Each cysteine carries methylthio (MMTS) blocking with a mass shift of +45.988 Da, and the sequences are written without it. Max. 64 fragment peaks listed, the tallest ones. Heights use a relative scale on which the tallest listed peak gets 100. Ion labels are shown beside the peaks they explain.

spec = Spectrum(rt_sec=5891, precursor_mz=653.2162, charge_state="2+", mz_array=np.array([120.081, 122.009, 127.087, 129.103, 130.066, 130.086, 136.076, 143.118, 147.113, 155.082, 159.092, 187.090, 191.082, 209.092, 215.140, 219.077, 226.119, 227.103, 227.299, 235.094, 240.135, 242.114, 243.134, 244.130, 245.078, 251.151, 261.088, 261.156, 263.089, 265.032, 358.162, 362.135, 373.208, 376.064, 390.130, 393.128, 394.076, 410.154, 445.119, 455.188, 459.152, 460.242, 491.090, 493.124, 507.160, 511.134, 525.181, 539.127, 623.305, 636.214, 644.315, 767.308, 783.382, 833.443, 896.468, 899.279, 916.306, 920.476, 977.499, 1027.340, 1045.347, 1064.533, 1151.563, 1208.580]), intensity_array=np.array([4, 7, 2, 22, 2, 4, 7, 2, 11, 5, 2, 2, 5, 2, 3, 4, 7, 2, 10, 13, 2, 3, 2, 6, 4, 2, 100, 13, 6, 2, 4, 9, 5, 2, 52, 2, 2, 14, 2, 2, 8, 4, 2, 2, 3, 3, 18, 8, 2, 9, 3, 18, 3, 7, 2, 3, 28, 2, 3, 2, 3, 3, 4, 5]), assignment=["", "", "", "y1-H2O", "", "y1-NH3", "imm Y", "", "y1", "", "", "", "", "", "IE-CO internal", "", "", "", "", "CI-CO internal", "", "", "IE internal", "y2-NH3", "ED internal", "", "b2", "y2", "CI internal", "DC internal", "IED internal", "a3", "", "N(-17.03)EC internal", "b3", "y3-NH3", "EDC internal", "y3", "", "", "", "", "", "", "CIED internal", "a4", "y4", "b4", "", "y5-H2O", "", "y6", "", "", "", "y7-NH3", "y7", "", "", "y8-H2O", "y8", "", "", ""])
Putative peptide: YN(-17.03)ECIEDCNK (prob. 70%); or anything else (prob. 30%)

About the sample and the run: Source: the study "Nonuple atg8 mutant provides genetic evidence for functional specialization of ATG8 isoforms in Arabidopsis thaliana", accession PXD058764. Species: Arabidopsis thaliana. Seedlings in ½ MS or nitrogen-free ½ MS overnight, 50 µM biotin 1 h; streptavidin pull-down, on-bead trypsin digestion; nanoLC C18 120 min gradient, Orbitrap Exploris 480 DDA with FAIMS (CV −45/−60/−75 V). Sample conditions: strain: Col-0; material: seedlings, 7-day-old; extract: streptavidin pull-down of biotinylated proteins, on-bead trypsin digest. For digestion, trypsin was used. Data were collected with HCD fragmentation on Orbitrap Exploris 480.